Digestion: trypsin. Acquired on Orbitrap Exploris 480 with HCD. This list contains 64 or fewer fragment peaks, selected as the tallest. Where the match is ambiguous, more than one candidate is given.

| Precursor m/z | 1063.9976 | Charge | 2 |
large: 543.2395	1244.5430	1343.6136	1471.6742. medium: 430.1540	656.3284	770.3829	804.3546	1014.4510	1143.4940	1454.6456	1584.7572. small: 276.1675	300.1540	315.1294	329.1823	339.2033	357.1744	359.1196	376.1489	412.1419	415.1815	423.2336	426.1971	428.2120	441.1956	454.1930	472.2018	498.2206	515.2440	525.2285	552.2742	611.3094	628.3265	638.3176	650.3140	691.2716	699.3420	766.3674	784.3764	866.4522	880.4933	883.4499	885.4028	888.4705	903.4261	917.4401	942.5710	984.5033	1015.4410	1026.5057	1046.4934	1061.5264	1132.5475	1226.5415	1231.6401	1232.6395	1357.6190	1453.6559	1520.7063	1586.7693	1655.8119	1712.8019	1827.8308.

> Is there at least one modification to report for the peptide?
Negative.

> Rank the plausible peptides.
DALDGAIQVTEEDAFEFTR
Confidence: 0.99

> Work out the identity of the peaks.
y2 = 276.1675; b3 = 300.1540; QVT internal = 329.1823; ALDG internal = 357.1744; b4 = 415.1815; y3 = 423.2336; b5-H2O = 454.1930; b5 = 472.2018; a6 = 515.2440; b6-H2O = 525.2285; b6 = 543.2395; y4 = 552.2742; a7 = 628.3265; b7-H2O = 638.3176; b7 = 656.3284; y5 = 699.3420; b8-H2O = 766.3674; y6 = 770.3829; b8 = 784.3764; b9 = 883.4499; y7 = 885.4028; b10 = 984.5033; y8 = 1014.4510; y9 = 1143.4940; y10-H2O = 1226.5415; y10 = 1244.5430; y11 = 1343.6136; b13 = 1357.6190; y12-H2O = 1453.6559; y12-NH3 = 1454.6456; y12 = 1471.6742; y13 = 1584.7572; y14 = 1655.8119; y15 = 1712.8019; y16 = 1827.8308

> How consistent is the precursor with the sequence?
Compared with the calculated m/z (1063.9975), the error amounts to +0.1 ppm.

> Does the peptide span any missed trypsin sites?
Count: 0.